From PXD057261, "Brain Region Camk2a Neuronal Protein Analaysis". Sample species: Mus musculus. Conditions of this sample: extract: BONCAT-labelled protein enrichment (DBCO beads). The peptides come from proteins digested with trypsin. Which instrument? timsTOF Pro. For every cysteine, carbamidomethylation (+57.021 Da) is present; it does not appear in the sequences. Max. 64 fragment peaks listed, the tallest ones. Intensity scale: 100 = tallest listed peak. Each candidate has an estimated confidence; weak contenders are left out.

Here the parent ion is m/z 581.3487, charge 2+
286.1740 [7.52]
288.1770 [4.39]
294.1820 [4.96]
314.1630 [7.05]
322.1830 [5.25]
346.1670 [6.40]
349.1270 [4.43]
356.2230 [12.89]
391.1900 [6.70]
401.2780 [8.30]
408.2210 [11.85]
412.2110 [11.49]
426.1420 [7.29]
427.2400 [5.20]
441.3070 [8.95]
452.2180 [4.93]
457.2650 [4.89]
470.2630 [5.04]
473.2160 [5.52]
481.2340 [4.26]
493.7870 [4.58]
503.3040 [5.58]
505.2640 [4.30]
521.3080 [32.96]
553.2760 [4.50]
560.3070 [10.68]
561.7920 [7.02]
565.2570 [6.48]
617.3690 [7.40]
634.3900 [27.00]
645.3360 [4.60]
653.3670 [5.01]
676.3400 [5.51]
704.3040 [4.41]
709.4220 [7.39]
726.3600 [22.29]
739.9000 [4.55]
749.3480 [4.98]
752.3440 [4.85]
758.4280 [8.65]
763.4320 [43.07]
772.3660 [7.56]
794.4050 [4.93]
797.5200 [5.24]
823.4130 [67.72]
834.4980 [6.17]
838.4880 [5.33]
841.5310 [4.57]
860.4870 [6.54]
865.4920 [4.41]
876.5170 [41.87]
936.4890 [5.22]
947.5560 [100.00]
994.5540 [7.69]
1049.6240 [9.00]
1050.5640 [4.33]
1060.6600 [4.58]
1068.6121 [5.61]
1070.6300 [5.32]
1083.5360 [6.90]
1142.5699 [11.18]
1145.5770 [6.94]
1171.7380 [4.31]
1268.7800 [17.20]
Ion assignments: 294.1820 (y2 +FK) | 408.2210 (y3 +N) | 521.3080 (y4 +I) | 634.3900 (y5 +I) | 763.4320 (y6 +E) | 876.5170 (y7 +L) | 947.5560 (y8 +A) | 286.1740 (b3 +TLA) | 617.3690 (y5-NH3) | 470.2630 (int. EIIN)
Top hit: TLALEIINFK (99%)
Modifications: none
Chemical formula: C55H92N12O15
Mass error: +2.0 ppm
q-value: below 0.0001
Protein match: Poly [ADP-ribose] polymerase tankyrase-1 (Tnks, Q6PFX9)
Position in protein: 501-510